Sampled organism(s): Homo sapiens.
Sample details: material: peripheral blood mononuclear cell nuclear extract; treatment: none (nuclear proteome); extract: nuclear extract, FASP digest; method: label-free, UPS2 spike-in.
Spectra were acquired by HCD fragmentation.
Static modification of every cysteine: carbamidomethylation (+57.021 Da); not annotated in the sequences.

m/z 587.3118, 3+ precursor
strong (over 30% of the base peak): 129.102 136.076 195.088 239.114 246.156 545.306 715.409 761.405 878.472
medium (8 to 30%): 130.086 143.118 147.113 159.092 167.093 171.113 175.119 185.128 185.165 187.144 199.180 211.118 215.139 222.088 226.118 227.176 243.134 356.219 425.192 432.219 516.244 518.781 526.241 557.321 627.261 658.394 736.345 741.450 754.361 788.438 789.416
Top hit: THWTLDKYGILADAR [secure]
Formula: C80H122N22O23
Calculated mass: 1758.9053 Da
Mass error: +4.7 ppm
Bonds covered: 10 of 14
Protein: Fermitin family homolog 3 (FERMT3, Q86UX7)
Protein's organism: Homo sapiens
Observed mass: 1758.914 Da
Order not shown by the fragments: T1-H2, L5-K7, A12-D13
Interpreted peaks:
* 136.08 = imm. Y
* 143.12 = int(GI-CO)
* 159.09 = imm. W
* 171.11 = int(GI)
* 175.12 = y1
* 185.13 = int(LA)
* 187.14 = int(TL-CO)
* 199.18 = int(IL-CO)
* 211.12 = a2
* 215.14 = int(TL)
* 227.18 = int(IL)
* 239.11 = b2
* 246.16 = y2
* 425.19 = b3
* 432.22 = y4
* 516.24 = int(WTLD)
* 526.24 = b4
* 545.31 = y5
* 658.39 = y6
* 715.41 = y7
* 736.35 = b6-H2O
* 761.41 = y13^2
* 878.47 = y8